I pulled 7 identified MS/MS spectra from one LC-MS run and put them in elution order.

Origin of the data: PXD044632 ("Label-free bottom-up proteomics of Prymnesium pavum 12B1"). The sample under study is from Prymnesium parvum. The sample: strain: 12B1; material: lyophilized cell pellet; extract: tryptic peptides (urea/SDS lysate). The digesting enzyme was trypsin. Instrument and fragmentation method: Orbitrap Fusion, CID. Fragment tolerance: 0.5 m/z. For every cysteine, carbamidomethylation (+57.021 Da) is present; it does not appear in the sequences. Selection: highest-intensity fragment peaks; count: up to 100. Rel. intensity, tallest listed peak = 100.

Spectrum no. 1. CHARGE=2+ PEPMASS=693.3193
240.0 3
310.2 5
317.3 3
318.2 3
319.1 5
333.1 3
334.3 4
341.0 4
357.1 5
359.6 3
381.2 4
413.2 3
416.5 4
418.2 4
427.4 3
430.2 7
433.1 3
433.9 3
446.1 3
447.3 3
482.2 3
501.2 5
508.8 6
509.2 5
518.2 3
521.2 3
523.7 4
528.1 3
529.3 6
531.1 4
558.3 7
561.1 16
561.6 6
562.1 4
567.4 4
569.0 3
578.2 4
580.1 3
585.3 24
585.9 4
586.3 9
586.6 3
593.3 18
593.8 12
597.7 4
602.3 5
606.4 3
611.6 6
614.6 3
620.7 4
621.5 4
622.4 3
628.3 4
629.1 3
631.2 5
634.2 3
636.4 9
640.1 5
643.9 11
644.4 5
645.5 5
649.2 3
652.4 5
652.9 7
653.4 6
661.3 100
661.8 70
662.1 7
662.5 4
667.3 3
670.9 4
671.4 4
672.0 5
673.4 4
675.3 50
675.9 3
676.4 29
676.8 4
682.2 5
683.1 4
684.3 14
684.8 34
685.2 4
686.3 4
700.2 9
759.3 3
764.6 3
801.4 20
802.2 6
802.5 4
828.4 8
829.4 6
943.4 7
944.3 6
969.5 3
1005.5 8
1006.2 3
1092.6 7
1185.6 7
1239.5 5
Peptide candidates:
- VTGGQDKDGFSM[+15.9949]K [0.99]
Modified residues: oxidation on M12; Explained intensity: 20%; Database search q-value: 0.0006; Taxon: Prymnesium parvum
Assignments:
- 381.2: y(3)
- 558.3: b(6)
- 585.3: y(5)
- 593.3: y(11)(2+)
- 643.9: y(12)(2+)
- 684.8: parent-H2O(2+)
- 700.2: y(6)
- 801.4: b(8)
- 828.4: y(7)
- 943.4: y(8)
- 1005.5: b(10)
- 1185.6: y(11)
- 1239.5: b(12)

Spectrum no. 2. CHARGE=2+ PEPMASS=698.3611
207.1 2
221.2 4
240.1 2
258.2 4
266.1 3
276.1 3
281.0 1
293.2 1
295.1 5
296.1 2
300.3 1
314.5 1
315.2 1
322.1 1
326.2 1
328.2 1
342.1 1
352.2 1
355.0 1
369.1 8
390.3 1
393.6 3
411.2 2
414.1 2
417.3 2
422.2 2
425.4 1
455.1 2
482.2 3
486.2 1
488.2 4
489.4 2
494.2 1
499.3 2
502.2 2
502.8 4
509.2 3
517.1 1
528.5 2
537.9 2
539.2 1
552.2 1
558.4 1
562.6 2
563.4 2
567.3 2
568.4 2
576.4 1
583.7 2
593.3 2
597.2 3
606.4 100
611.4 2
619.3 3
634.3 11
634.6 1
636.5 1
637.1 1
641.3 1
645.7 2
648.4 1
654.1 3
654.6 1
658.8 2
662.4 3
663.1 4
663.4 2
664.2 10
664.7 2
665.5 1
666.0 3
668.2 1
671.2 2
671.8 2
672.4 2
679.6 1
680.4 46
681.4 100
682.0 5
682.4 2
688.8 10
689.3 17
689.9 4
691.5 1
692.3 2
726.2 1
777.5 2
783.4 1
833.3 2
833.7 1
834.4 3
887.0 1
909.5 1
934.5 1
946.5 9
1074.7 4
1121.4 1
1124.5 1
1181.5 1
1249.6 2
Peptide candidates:
- SPHQITIGTANEK [0.99]
Modified residues: none; Explained intensity: 32%; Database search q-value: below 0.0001; Taxon: Prymnesium parvum
Assignments:
- 258.2: y(2)-H2O
- 276.1: y(2)
- 417.3: y(8)(2+)
- 563.4: b(5)
- 606.4: y(11)(2+)
- 619.3: y(6)
- 664.2: b(6)
- 689.3: parent-H2O(2+)
- 834.4: b(8)
- 946.5: y(9)
- 1074.7: y(10)

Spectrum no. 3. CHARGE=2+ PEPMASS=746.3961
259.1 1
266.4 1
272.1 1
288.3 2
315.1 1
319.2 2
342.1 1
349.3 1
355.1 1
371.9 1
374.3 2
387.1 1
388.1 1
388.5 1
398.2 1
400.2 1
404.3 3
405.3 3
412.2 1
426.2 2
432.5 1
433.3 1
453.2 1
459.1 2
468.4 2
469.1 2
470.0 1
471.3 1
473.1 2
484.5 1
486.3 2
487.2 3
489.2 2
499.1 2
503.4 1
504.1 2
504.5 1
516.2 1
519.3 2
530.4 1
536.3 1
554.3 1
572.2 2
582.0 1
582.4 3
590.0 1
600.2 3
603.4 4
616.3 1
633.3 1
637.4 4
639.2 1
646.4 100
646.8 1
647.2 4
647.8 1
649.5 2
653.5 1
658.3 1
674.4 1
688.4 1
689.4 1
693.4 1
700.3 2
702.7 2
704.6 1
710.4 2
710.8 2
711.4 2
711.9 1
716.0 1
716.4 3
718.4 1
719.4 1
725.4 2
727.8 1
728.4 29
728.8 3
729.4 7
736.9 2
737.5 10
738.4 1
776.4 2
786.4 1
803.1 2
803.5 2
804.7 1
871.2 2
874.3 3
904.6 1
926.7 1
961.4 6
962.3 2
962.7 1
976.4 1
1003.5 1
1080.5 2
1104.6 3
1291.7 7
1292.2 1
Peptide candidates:
- TVPGGHQVINTPSGK [0.99]
Modified residues: none; Explained intensity: 41%; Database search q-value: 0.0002; Taxon: Prymnesium parvum
Assignments:
- 489.2: y(5)
- 603.4: y(6)
- 637.4: y(13)-H2O(2+)
- 646.4: y(13)(2+)
- 716.4: y(7)
- 737.5: parent-H2O(2+)
- 1104.6: b(11)
- 1291.7: y(13)

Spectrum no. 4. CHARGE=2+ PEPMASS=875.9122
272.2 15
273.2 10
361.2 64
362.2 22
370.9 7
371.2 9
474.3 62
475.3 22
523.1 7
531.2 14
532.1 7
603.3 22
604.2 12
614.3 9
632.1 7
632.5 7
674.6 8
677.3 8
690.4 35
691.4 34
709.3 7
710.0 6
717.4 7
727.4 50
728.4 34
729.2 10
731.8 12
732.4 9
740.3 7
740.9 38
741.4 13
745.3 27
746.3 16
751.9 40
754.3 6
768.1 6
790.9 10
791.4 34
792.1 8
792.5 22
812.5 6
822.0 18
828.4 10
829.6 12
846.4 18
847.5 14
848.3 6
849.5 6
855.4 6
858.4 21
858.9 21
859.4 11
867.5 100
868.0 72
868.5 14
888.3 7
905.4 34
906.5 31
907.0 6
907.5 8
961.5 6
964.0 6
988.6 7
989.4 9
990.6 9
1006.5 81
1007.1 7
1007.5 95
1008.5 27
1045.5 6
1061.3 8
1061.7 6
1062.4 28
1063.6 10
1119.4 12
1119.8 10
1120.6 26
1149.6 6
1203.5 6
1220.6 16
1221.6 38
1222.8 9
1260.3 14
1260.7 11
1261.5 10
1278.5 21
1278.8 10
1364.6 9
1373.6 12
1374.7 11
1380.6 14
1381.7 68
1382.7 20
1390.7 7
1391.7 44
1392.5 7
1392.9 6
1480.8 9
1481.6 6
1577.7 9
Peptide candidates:
- DGVVCTITNTSEIGER [0.99]
Modified residues: only the fixed ones; Explained intensity: 34%; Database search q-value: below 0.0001; Taxon: Prymnesium parvum
Assignments:
- 272.2: b(3)
- 361.2: y(3)
- 362.2: y(3)+i
- 371.2: b(4)
- 474.3: y(4)
- 475.3: y(4)+i
- 531.2: b(5)
- 603.3: y(5)
- 614.3: b(6)-H2O
- 632.5: b(6)
- 690.4: y(6)
- 717.4: a(7)
- 727.4: b(7)-H2O
- 745.3: b(7)
- 746.3: b(7)+i
- 791.4: y(7)
- 828.4: b(8)-H2O
- 846.4: b(8)
- 905.4: y(8)
- 988.6: y(9)-H2O
- 1006.5: y(9)
- 1203.5: y(11)-NH3
- 1220.6: y(11)
- 1373.6: b(13)-NH3
- 1374.7: b(13)-NH3+i
- 1380.6: y(12)
- 1390.7: b(13)

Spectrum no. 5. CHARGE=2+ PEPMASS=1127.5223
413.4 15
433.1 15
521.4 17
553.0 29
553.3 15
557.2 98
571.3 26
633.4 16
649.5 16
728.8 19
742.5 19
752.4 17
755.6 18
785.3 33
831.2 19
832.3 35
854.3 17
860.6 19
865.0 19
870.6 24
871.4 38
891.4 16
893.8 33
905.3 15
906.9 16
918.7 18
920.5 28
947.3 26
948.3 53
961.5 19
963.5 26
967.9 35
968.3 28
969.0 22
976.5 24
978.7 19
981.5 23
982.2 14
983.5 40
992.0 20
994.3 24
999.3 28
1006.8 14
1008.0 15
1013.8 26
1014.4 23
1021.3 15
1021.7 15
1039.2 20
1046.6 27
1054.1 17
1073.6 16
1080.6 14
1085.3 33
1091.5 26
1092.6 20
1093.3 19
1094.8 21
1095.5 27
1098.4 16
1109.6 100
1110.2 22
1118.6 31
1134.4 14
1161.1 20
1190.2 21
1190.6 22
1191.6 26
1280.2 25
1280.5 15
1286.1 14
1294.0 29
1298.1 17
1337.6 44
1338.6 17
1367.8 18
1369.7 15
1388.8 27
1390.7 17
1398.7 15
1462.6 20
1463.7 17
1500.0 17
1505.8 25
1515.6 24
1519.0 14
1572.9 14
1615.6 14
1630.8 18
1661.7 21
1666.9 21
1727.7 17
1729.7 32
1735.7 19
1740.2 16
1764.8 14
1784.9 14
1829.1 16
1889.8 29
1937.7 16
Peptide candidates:
- VNIVVNYDM[+15.9949]PDSSDTYLHR [0.90]
Modified residues: oxidation on M9; Explained intensity: 15%; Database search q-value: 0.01; Taxon: Prymnesium parvum
Assignments:
- 571.3: y(4)-NH3
- 785.3: b(7)-NH3
- 891.4: y(7)
- 961.5: y(8)-NH3
- 978.7: y(8)
- 1046.6: b(9)-H2O
- 1093.3: y(9)
- 1118.6: parent-H2O(2+)
- 1190.6: y(10)
- 1337.6: y(11)
- 1338.6: y(11)+i
- 1615.6: y(13)
- 1666.9: b(15)
- 1729.7: y(14)

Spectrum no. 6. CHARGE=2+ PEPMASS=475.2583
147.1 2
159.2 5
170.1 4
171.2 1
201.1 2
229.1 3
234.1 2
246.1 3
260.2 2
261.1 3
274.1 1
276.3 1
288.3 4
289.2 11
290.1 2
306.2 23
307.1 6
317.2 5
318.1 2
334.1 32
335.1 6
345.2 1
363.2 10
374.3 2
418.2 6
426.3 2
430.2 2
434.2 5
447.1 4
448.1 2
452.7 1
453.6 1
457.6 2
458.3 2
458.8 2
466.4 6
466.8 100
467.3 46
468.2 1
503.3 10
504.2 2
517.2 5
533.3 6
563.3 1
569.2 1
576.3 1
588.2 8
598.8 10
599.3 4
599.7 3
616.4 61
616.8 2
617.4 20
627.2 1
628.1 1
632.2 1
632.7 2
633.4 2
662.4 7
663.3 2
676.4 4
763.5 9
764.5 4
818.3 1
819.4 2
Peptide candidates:
- WFLENLK [0.99]
Modified residues: none; Explained intensity: 34%; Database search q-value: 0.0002; Taxon: Prymnesium parvum
Assignments:
- 147.1: y(1)
- 306.2: a(2)
- 334.1: b(2)
- 374.3: y(3)
- 447.1: b(3)
- 466.4: parent-H2O(2+)
- 503.3: y(4)
- 504.2: y(4)+i
- 599.3: y(5)-NH3
- 616.4: y(5)
- 662.4: a(5)
- 763.5: y(6)
- 764.5: y(6)+i

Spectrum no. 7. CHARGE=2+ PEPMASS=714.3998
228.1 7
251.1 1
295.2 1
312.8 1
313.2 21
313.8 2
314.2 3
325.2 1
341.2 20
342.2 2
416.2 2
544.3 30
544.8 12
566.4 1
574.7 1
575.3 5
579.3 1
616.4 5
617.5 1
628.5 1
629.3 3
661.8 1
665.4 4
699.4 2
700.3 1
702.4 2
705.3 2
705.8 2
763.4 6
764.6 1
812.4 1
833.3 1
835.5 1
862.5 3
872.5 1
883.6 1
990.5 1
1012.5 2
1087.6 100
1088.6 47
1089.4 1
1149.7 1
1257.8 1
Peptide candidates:
- AVGIPQVFAEGALR [0.99]
Modified residues: none; Explained intensity: 82%; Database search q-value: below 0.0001; Taxon: Prymnesium parvum
Assignments:
- 228.1: b(3)
- 313.2: a(4)
- 341.2: b(4)
- 416.2: y(4)
- 544.3: y(10)(2+)
- 616.4: y(6)
- 617.5: y(6)+i
- 629.3: y(12)(2+)
- 665.4: b(7)
- 705.3: parent-H2O(2+)
- 763.4: y(7)
- 862.5: y(8)
- 1087.6: y(10)
- 1088.6: y(10)+i